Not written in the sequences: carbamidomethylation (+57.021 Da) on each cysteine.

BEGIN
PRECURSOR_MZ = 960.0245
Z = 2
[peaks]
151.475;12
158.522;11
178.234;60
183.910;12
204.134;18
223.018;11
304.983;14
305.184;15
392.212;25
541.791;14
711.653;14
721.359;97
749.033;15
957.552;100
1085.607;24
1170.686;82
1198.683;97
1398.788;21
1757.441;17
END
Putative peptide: LRGGVVFLDQLPMTSTGK (very likely, 90%)
Mods: none
Monoisotopic mass: 1918.0346 Da
Precursor mass error: -0.1 ppm
Intensity explained: 57%
Bonds covered: 6 of 17
Fragment matches: y2 = 204.13, y3 = 305.18, y4 = 392.21, y7 = 721.36, b9 = 957.55, b10 = 1085.61, b11 = 1198.68

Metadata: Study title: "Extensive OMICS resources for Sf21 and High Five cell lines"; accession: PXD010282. Species in the dataset: Spodoptera frugiperda and Trichoplusia ni. Sample conditions: strain: High Five; material: cells; extract: tryptic peptides, high pH reversed-phase prefractionated; method: MaxQuant Andromeda peak list, HCD FTMS. Proteins were cut into peptides with trypsin. Charge deconvolution was applied to those fragments whose charge was readable.